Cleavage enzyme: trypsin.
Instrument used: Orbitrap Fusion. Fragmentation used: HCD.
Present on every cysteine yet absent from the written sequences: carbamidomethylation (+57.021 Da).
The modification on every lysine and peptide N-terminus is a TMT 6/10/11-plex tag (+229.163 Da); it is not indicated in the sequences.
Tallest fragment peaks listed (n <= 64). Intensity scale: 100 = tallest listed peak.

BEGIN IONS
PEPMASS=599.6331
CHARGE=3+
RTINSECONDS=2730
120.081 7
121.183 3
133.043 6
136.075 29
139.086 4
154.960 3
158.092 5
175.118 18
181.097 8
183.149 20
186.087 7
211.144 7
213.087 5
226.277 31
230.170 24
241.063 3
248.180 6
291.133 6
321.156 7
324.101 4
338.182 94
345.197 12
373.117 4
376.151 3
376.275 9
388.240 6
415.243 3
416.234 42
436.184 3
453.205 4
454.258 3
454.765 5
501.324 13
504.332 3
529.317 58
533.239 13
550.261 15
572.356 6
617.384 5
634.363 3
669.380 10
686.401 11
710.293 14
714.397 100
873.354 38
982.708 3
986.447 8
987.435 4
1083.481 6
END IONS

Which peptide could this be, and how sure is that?
N[Deamidated]ALANPLYCPDYR
Probability correct: 0.99

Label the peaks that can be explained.
ion	m/z
C(cam) immonium	133.043
Y immonium	136.075
y1-NH3+	158.092
y1+	175.118
PL-CO internal	183.149
AN internal	186.087
PL internal	211.144
PD internal	213.087
tag ion	230.170
y2-NH3+	321.156
YC internal	324.101
y2+	338.182
b1+	345.197
CPD internal	373.117
PDY internal	376.151
a2+	388.240
b2+	416.234
y3-NH3+	436.184
y3+	453.205
a3+	501.324
b3+	529.317
y4-NH3+	533.239
y4+	550.261
a5+	686.401
y5+	710.293
b5+	714.397
y6+	873.354
y7+	986.447
y8+	1083.481

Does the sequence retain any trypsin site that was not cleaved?
None present.

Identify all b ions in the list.
b1, b2, b3 and b5.

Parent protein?
Cytochrome b-c1 complex subunit 2, mitochondrial (UQCRC2, P22695), residues 184 to 196.

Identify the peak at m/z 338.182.
The signal at m/z 338.182 corresponds to y2+, namely the last 2 residues (YR), charge 1+.